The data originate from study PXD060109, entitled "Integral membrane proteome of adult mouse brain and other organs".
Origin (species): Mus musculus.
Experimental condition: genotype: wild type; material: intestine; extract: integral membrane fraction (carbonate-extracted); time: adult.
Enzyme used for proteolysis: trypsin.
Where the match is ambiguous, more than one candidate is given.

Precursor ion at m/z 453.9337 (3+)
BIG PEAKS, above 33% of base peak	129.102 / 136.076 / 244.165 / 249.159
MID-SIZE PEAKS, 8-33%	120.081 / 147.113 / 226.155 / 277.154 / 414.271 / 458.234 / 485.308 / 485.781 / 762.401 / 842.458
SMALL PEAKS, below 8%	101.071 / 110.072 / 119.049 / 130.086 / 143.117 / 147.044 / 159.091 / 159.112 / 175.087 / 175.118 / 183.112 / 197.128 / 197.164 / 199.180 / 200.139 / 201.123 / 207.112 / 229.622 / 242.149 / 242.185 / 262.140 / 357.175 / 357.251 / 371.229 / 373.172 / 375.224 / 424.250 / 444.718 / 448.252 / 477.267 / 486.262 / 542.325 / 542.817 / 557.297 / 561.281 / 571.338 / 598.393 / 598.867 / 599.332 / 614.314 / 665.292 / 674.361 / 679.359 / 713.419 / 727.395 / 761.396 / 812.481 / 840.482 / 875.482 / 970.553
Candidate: YLLKEDLAGIPK
How sure: 99%
Precursor mass error: -1.2 ppm
Explained intensity: 71%
Bond coverage: 11 of 11
Taxon: Mus musculus
Neutral mass: 1358.779 Da
Annotated peaks:
- 147.113: y1
- 244.165: y2
- 357.251: y3
- 414.271: y4
- 485.308: y5
- 598.393: y6
- 713.419: y7
- 842.458: y8
- 970.553: y9
- 485.781: y9^2
- 542.325: y10^2
- 598.867: y11^2
- 277.154: b2
- 762.401: b6
- 875.482: b7
- 129.102: y1-18
- 130.086: y1-17
- 226.155: y2-18
- 477.267: y9-17^2
- 249.159: a2
- 242.149: LAG internal
- 242.185: LK internal
- 357.175: DLAG internal
- 371.229: LKE internal
- 373.172: KED internal
- 136.076: imm. Y